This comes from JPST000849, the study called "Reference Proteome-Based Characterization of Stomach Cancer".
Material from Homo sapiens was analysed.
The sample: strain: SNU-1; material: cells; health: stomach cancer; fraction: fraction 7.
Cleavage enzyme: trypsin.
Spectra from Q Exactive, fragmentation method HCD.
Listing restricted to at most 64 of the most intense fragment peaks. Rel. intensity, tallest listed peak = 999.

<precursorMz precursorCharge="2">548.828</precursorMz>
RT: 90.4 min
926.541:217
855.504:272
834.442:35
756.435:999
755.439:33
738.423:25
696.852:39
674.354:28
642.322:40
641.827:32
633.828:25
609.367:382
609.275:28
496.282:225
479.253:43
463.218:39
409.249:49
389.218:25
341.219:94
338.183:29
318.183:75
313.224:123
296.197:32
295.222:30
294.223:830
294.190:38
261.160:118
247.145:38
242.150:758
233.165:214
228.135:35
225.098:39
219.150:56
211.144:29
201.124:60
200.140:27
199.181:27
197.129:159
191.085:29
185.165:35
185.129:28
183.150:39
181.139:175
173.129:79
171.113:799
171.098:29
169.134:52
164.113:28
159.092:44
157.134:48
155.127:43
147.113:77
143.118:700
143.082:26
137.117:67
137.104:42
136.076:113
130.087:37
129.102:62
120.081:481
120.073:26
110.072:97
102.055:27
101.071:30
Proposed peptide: GLAVFISDIR(+6.02)
Confidence in the match: 99%
Next best: n/a
PTMs: a heavy SILAC label on R10
Chemical formula: C44[13C]6H83N13O14
Explained intensity: 81%
Bond coverage: 8 of 9
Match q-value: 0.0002
Measured neutral mass: 1095.641 Da
Stretches of unproven order: G1-L2
Peak labels: {"y6": 756.435, "y2": 294.223, "b2": 171.113, "b3": 242.150, "a2": 143.118, "imm(F)": 120.081, "y5": 609.367, "y7": 855.504, "y4": 496.282, "y8": 926.541, "int(FI-CO)": 233.165, "y1": 181.139, "a4": 313.224, "int(FI)": 261.160, "b4": 341.219, "int(IS-CO)": 173.129, "int(AVF)": 318.183, "int(IS)": 201.124, "int(VF-CO)": 219.150, "y3": 409.249, "int(LA-CO)": 157.134, "y4-NH3": 479.253, "int(FISD)": 463.218, "int(VF)": 247.145, "y1-NH3": 164.113, "int(LA)": 185.129, "y6-H2O": 738.423}